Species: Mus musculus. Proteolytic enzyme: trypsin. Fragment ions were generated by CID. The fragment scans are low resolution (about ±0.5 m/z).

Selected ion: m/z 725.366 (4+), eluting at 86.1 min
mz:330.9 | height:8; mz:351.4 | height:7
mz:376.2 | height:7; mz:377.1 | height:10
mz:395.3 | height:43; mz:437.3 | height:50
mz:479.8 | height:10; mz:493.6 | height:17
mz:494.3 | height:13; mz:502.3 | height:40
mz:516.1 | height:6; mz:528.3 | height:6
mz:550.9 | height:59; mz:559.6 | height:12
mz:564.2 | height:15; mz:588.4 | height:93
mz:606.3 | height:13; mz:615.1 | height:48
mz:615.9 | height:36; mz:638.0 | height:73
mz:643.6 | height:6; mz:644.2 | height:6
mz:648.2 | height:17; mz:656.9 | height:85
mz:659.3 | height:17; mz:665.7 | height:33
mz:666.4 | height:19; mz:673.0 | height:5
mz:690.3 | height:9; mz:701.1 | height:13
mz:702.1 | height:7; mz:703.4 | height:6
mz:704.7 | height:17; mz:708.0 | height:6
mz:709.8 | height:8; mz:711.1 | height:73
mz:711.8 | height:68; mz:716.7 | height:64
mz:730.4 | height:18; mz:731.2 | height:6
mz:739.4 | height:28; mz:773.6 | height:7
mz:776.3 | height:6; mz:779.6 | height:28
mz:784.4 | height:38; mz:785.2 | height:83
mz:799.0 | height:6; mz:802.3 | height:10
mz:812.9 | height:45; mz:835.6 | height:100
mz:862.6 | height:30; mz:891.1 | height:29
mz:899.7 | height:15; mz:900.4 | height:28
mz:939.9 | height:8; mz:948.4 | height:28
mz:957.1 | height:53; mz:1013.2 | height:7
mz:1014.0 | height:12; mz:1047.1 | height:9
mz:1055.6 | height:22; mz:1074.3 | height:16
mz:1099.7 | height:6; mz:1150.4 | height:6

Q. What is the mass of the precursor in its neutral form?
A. 2897.435 Da, where the mass equals 4 times (m/z − 1.00728).

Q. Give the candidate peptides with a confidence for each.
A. [TMT6plex]-NGYHGDLNETFFVGDVDEGARK[TMT6plex] (high, 99%)

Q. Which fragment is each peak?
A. 835.6 is y13 2+, 588.4 is y9 2+, 785.2 is y12 2+, 638.0 is y10 2+, 711.8 is y11 2+, 550.9 is b8 2+, 957.1 is y15 2+, 437.3 is b6 2+, 812.9 is b12 2+, 395.3 is y5 2+, 502.3 is y7 2+, 862.6 is b13 2+, 891.1 is b14 2+ or y14-H2O 2+, 739.4 is b11 2+, 900.4 is y14 2+, 1055.6 is b17 2+, 730.4 is b11-H2O 2+ or a5, 564.2 is b3, 1014.0 is y16 2+, 330.9 is y4 2+, 351.4 is b4 2+, 376.2 is y1, 1099.7 is y18 2+

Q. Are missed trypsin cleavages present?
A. Yes; the enzyme missed 1, after R21.

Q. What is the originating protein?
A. Methionine aminopeptidase 1 (Metap1, Q8BP48), residues 226 to 247 (shared; other genes: 1).

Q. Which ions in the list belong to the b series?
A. b3, b4, b6, b8, b11, b12, b13 and b17.

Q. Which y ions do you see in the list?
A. y1, y4, y5, y7, y9, y10, y11, y12, y13, y14, y15, y16 and y18.